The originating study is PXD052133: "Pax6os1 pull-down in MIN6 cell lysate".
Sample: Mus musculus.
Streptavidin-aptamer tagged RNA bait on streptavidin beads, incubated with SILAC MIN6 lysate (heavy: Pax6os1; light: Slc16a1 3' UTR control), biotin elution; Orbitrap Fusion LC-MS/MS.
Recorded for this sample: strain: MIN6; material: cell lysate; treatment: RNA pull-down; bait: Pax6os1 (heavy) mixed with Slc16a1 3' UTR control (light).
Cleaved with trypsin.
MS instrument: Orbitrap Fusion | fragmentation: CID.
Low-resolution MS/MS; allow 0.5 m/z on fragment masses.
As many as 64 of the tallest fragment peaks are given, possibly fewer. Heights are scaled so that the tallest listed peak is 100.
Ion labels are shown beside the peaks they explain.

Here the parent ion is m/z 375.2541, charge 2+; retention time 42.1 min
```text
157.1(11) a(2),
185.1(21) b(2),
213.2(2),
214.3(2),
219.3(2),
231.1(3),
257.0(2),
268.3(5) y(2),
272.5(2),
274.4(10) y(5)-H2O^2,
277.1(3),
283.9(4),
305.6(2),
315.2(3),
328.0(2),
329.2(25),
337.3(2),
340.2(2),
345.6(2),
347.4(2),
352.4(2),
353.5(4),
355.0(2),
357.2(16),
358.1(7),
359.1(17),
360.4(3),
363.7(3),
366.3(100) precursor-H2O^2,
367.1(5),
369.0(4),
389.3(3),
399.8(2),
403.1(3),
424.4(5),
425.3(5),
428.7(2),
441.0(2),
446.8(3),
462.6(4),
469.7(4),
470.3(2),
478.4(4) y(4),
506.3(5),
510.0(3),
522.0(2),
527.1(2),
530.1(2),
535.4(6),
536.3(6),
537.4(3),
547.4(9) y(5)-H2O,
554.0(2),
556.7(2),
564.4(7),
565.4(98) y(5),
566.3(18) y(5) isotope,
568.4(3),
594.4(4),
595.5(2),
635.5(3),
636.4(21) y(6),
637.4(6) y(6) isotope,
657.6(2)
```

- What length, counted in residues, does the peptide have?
  Number of residues: 7.

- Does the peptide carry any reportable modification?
  Yes. To be listed: a heavy SILAC label on K7.

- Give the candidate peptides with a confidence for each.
  * LASPLLK[+8.0142] (98%)

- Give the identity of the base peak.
  The ion precursor-H2O^2 accounts for m/z 366.3: the whole peptide after loss of water.

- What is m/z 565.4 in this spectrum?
  That peak, m/z 565.4, is y(5): the last 5 residues (SPLLK), charge 1+.

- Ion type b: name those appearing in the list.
  b2.

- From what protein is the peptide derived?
  Delta-1-pyrroline-5-carboxylate synthase (Aldh18a1, Q9Z110), residues 418 to 424.